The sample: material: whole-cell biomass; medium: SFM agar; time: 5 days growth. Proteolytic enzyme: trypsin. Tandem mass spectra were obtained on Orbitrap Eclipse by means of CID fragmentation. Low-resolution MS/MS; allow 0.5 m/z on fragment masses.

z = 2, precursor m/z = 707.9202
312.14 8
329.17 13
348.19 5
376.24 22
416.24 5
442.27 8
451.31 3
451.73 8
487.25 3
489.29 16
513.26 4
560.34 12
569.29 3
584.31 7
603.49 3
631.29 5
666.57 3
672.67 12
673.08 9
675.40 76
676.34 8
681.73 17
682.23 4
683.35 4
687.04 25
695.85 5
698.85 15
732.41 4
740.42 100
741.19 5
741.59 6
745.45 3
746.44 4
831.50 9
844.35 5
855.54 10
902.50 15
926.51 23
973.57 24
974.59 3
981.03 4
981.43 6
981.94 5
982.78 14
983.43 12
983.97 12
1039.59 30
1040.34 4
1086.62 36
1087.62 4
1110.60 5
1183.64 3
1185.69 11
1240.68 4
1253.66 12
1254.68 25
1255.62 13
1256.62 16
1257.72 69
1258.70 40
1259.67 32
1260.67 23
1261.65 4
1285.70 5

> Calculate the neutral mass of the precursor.
Applying (m/z − 1.00728) × 2 yields 1413.826 Da.

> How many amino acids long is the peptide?
Peptide length = 12 residues.

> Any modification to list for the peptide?
Yes. Modification list: a TMTpro tag on the N-terminus.

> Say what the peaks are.
740.42 y8+ | 675.40 b4+ | 1086.62 b9+ | 1039.59 y11+ | 973.57 b8+ | 926.51 y10+ | 376.24 b1+ | 489.29 b2+ | 698.85 prec-H2O++ | 902.50 b7+ | 329.17 y3+ | 560.34 b3+ | 855.54 y9+ | 831.50 b6+ | 312.14 y3-NH3+ | 442.27 y4+ | 676.34 b4+ 13C | 584.31 y6+ | 348.19 a1+ | 1240.68 b11+ | 1087.62 b9+ 13C | 732.41 b5+ | 683.35 y7+ | 513.26 y5+ | 1183.64 b10+ | 974.59 b8+ 13C

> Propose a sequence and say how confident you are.
[TMTpro]-ALADGVAALPGR
Confidence: 99%

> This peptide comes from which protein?
Aromatic ring-opening dioxygenase (KY5_2589c, A0A291Q7Y4), residues 166 to 177.

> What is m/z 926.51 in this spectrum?
m/z 926.51 represents y10+, namely the last 10 residues (ADGVAALPGR), charge 1+.

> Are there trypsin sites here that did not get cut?
The peptide contains none.

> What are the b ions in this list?
b1, b2, b3, b4, b5, b6, b7, b8, b9, b10 and b11.